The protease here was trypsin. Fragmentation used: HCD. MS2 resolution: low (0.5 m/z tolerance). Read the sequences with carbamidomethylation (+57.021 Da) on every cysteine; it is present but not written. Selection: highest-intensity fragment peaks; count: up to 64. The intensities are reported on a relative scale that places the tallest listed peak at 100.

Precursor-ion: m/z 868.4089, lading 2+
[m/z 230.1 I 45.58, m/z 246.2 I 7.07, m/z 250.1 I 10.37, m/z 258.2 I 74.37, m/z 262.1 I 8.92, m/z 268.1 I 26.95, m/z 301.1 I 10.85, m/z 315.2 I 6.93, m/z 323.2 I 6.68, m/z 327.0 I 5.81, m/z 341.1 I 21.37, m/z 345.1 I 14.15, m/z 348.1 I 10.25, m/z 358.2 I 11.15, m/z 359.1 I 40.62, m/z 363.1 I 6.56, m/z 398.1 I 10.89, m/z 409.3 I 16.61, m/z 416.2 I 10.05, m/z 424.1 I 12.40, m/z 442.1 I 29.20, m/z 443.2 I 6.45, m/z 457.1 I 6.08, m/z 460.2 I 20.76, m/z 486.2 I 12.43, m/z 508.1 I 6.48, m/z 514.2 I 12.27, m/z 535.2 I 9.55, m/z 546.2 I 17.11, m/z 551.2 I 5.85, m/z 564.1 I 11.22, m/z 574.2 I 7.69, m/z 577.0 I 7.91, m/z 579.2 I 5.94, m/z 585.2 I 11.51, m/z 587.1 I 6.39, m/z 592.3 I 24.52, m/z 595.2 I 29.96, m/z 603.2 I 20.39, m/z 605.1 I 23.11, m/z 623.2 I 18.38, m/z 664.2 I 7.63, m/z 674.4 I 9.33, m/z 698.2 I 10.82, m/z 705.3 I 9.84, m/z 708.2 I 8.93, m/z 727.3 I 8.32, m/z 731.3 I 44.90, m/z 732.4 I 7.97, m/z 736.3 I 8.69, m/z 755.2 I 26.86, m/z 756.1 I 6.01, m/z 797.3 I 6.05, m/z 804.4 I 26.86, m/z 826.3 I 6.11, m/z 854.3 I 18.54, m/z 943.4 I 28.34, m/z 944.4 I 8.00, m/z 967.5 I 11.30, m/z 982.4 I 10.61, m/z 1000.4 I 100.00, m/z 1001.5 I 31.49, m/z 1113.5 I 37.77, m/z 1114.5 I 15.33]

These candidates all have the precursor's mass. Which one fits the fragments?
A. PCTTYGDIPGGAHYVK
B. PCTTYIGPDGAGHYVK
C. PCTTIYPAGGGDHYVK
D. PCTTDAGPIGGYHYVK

It is B, PCTTYIGPDGAGHYVK. Matched b and y fragment ions: 11 for A, 16 for B, 9 for C and 7 for D.

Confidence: 99%
Assigned peaks:
1000.4: y10
258.2: b2
230.1: a2
731.3: y7
359.1: b3
1113.5: y11
1001.5: y10 isotope
595.2: a5
442.1: b4-H2O
943.4: y9
605.1: b5-H2O
341.1: b3-H2O
460.2: b4
603.2: y5
623.2: b5
546.2: y4
409.3: y3
1114.5: y11 isotope
585.2: y5-H2O
982.4: y10-H2O
674.4: y6
708.2: a6
736.3: b6
944.4: y9 isotope
732.4: y7 isotope
246.2: y2
443.2: b4-H2O isotope